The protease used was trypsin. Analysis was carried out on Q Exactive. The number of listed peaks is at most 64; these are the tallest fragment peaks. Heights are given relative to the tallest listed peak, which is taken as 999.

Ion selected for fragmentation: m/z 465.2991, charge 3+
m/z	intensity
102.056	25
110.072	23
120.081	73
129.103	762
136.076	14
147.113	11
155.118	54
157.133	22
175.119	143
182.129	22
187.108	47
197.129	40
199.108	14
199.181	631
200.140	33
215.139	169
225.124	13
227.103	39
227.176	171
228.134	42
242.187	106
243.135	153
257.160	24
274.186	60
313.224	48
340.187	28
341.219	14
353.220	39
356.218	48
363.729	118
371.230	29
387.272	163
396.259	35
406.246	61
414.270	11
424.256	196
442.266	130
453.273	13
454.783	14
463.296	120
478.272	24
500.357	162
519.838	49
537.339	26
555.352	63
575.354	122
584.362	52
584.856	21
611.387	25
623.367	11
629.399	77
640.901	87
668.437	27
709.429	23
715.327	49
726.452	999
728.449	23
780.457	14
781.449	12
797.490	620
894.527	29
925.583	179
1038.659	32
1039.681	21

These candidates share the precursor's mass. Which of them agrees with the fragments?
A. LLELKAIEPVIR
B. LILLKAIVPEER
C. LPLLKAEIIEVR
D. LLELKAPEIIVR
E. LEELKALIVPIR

D: LLELKAPEIIVR. Matches among the b and y ions: 14 for A, 4 for B, 4 for C, 18 for D and 4 for E.

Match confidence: 0.99
Fragment matches: 102.056 imm E | 175.119 y1 | 199.108 internal-PE-28 | 199.181 a2 | 200.140 internal-KA | 215.139 internal-LE-28 | 225.124 internal-LE-18 | 227.103 internal-PE | 227.176 b2 | 242.187 internal-LK | 243.135 internal-LE | 257.160 y2-17 | 274.186 y2 | 313.224 internal-LKA | 340.187 internal-PEI | 353.220 internal-ELK-18 | 356.218 b3 | 363.729 y6^2 | 371.230 internal-ELK | 387.272 y3 | 442.266 internal-ELKA | 453.273 internal-PEII | 454.783 y8-17^2 | 463.296 y8^2 | 500.357 y4 | 519.838 y9^2 | 575.354 y10-18^2 | 584.362 y10^2 | 611.387 y5-18 | 629.399 y5 | 640.901 y11^2 | 668.437 b6 | 709.429 y6-17 | 726.452 y6 | 780.457 y7-17 | 797.490 y7 | 894.527 b8 | 925.583 y8 | 1038.659 y9